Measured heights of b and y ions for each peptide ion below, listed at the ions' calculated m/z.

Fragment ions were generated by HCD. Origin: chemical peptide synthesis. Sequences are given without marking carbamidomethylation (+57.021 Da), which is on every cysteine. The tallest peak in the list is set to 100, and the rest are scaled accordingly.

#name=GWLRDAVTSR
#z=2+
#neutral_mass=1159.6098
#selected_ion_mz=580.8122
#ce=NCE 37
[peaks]
175.119|87 y1
244.108|100 b2
262.151|11 y2
350.182|2 b6^2
357.192|6 b3
363.199|17 y3
402.720|20 y7^2
450.240|6 b8^2
459.262|19 y8^2
462.267|12 y4
513.293|14 b4
533.304|69 y5
552.301|7 y9^2
628.320|34 b5
648.331|62 y6
699.357|26 b6
798.426|38 b7
804.432|68 y7
899.473|16 b8
917.516|41 y8
986.505|13 b9
1103.596|2 y9

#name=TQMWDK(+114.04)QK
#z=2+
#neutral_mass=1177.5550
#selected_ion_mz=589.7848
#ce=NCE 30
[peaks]
147.113|6 y1
230.114|82 b2
275.171|4 y2
361.154|12 b3
409.711|1 y5^2
475.232|4 y6^2
517.309|15 y3
539.261|2 y7^2
547.233|2 b4
632.336|28 y4
662.260|1 b5
818.416|57 y5
949.456|100 y6

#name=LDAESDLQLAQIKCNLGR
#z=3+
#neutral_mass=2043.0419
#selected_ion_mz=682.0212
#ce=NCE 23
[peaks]
229.118|48 b2
300.155|16 b3
429.198|12 b4
494.771|4 y8^2
516.230|4 b5
530.290|5 y9^2
586.832|7 y10^2
619.298|2 y5
631.257|2 b6
650.861|12 y11^2
707.403|14 y12^2
764.917|23 y13^2
808.433|91 y14^2
872.954|39 y15^2
908.473|100 y16^2
965.986|43 y17^2

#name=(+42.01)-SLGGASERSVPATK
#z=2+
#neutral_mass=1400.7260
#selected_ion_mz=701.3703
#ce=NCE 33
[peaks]
147.113|29 y1
243.134|8 b2
248.160|53 y2
300.155|22 b3
319.198|7 y3
357.177|20 b4
379.730|2 y7^2
400.698|2 b8^2
416.250|100 y4
428.214|6 b5
444.215|2 b9^2
487.767|3 y9^2
493.749|1 b10^2
515.246|1 b6
515.319|2 y5
523.285|3 y10^2
542.275|2 b11^2
551.796|7 y11^2
580.307|19 y12^2
602.351|3 y6
636.849|26 y13^2
758.452|5 y7
800.390|5 b8
887.422|15 b9
974.527|16 y9
986.490|91 b10
1045.564|6 y10
1102.585|13 y11
1154.580|32 b12
1159.607|29 y12
1255.628|18 b13
1272.691|2 y13

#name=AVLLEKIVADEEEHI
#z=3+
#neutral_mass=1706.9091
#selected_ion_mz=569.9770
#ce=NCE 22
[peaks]
132.102|3 y1
171.113|23 b2
269.161|2 y2
284.197|10 b3
386.161|2 y6^2
397.281|2 b4
398.203|1 y3
421.680|3 y7^2
433.789|1 b8^2
471.214|3 y8^2
526.324|2 b5
527.246|2 y4
591.804|3 y10^2
654.419|2 b6
656.325|21 y11^2
712.867|37 y12^2
767.503|8 b7
769.409|100 y13^2
771.316|7 y6
818.943|2 y14^2
842.353|10 y7
866.571|2 b8
941.421|3 y8
1054.505|1 y9

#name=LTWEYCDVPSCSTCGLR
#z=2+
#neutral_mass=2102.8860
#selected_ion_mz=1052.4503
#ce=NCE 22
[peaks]
175.119|4 y1
345.224|2 y3
401.218|1 b3
505.255|2 y4
530.261|7 b4
606.303|1 y5
693.324|9 b5
787.823|2 y13^2
853.355|7 b6
940.398|3 y8
945.384|10 y15^2
968.382|7 b7
1037.450|100 y9
1067.450|26 b8
1136.519|7 y10
1251.535|8 b10
1411.576|13 y12
1574.640|7 y13
1703.682|2 y14

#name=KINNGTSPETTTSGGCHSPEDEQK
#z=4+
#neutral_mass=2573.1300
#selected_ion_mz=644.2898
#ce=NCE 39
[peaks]
147.113|39 y1
242.186|7 b2
275.171|25 y2
356.229|11 b3
404.214|16 y3
415.172|5 y11^3
519.241|25 y4
527.294|9 b5
565.233|9 y9^2
622.254|26 y11^2
628.341|15 b6
648.284|12 y5
665.770|35 y12^2
715.373|72 b7
740.310|6 y21^3
745.336|100 y6
766.818|22 y14^2
817.342|15 y15^2
832.368|46 y7
881.863|7 y16^2
941.469|19 b9
969.427|22 y8
1042.516|6 b10
1129.458|7 y9
1186.479|8 y10
1243.501|14 y11

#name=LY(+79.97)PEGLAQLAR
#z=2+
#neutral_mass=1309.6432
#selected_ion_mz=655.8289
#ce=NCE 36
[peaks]
175.119|8 y1
246.156|4 y2
357.121|35 b2
359.240|4 y3
477.772|21 y9^2
487.299|6 y4
558.336|19 y5
640.238|1 b5
671.420|6 y6
728.441|52 y7
857.484|27 y8
954.537|100 y9
1197.566|2 y10

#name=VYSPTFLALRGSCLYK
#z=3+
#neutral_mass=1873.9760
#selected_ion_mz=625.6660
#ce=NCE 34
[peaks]
147.113|41 y1
263.139|57 b2
310.176|40 y2
350.171|14 b3
423.260|5 y3
498.768|1 y8^2
534.287|9 y9^2
583.291|5 y4
590.829|14 y10^2
664.363|28 y11^2
670.323|1 y5
714.887|33 y12^2
727.344|9 y6
763.413|75 y13^2
806.929|100 y14^2
808.424|3 b7
879.461|4 b8
883.445|7 y7
888.461|17 y15^2
996.530|9 y8
1067.567|22 y9
1180.651|15 y10
1327.719|10 y11
1428.767|7 y12
1525.820|1 y13

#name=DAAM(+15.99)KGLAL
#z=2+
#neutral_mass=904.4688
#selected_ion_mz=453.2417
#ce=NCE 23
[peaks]
132.102|81 y1
187.071|66 b2
203.139|68 y2
258.108|21 b3
295.634|1 b6^2
352.176|10 b7^2
360.210|70 y7^2
373.245|2 y4
387.694|35 b8^2
395.728|14 y8^2
405.144|15 b4
501.340|21 y5
533.239|4 b5
590.260|11 b6
648.375|51 y6
703.344|86 b7
719.412|100 y7
774.381|98 b8

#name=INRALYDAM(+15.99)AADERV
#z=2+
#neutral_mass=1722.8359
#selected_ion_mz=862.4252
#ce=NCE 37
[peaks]
228.134|6 b2
274.187|15 y2
384.235|13 b3
403.230|100 y3
455.272|4 b4
518.257|3 y4
568.357|4 b5
589.294|5 y5
660.331|8 y6
731.420|6 b6
846.447|53 b7
878.404|5 y8
917.484|6 b8
993.431|5 y9
1064.519|3 b9
1321.620|4 b12

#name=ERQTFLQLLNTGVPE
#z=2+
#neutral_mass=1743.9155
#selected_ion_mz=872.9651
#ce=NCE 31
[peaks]
148.060|1 y1
245.113|100 y2
344.182|2 y3
452.238|2 b7^2
508.780|5 b8^2
565.322|1 b9^2
662.326|2 b5
672.867|2 b11^2
701.378|1 b12^2
775.410|4 b6
903.468|6 b7
1016.552|7 b8
1129.636|8 b9
1243.679|3 b10
1401.749|6 b12
1500.817|28 b13